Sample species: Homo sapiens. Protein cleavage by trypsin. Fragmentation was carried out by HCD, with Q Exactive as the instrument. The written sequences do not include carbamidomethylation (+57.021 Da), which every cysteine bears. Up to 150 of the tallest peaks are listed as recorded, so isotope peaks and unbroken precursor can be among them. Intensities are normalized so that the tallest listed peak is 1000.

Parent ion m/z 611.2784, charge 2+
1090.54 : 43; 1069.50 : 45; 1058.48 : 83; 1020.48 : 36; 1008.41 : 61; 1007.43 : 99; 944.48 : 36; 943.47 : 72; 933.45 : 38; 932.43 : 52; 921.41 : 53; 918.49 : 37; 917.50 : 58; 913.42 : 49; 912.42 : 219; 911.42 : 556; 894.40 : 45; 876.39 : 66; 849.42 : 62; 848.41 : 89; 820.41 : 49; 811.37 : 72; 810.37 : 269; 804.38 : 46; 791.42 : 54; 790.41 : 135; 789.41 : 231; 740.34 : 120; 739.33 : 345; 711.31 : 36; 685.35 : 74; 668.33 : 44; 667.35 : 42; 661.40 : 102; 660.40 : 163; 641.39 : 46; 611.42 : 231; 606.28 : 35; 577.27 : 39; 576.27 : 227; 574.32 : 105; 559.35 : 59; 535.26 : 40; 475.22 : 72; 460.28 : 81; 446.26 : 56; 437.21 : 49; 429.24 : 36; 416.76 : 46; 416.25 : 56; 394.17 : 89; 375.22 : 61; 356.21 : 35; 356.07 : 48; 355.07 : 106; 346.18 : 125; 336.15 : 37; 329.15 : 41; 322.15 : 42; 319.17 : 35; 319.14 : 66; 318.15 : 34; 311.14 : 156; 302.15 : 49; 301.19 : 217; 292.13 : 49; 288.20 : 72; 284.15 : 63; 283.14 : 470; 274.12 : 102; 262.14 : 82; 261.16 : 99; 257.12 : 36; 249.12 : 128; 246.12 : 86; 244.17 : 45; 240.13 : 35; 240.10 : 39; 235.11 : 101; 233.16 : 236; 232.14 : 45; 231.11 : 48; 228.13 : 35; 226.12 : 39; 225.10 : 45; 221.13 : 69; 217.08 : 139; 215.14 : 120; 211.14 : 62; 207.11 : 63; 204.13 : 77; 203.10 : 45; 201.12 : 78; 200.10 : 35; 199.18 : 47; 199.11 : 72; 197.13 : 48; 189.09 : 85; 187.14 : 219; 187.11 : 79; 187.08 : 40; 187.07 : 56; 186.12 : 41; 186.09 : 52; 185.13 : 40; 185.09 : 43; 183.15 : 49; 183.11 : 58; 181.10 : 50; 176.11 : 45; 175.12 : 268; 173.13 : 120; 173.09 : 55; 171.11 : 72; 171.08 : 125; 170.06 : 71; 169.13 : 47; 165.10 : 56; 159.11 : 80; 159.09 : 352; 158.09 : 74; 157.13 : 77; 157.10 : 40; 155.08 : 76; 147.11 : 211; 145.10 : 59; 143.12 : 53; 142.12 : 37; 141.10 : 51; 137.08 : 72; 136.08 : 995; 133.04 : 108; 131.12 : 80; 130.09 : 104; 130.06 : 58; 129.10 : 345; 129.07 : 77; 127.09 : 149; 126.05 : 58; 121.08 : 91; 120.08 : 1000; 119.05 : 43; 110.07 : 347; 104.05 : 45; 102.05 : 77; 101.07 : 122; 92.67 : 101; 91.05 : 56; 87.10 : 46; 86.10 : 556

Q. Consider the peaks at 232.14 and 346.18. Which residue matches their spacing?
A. Peak-to-peak difference 114.04; matches asparagine (N), residue mass 114.04.

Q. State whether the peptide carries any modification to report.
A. Nope.

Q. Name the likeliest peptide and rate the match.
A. YFTAYTENGR
Probability: 99%
Alternatives: none

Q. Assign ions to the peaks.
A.
- imm(F), 120.08
- imm(Y), 136.08
- y8, 911.42
- a2, 283.14
- y6, 739.33
- y7, 810.37
- y1, 175.12
- y5, 576.27
- y8 M+1, 912.42
- b2, 311.14
- y3, 346.18
- y6 M+1, 740.34
- imm(F) M+1, 121.08
- b3-H2O, 394.17
- y9, 1058.48
- imm(E), 102.05
- y1-NH3, 158.09
- y4, 475.22
- imm(Y) M+1, 137.08
- b7, 876.39
- a2 M+1, 284.15
- y2, 232.14
- y8-NH3, 894.40
- y3-NH3, 329.15
- y5 M+1, 577.27
- int. TAY, 336.15
- int. TAY-H2O, 318.15

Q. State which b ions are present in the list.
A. b2 and b7.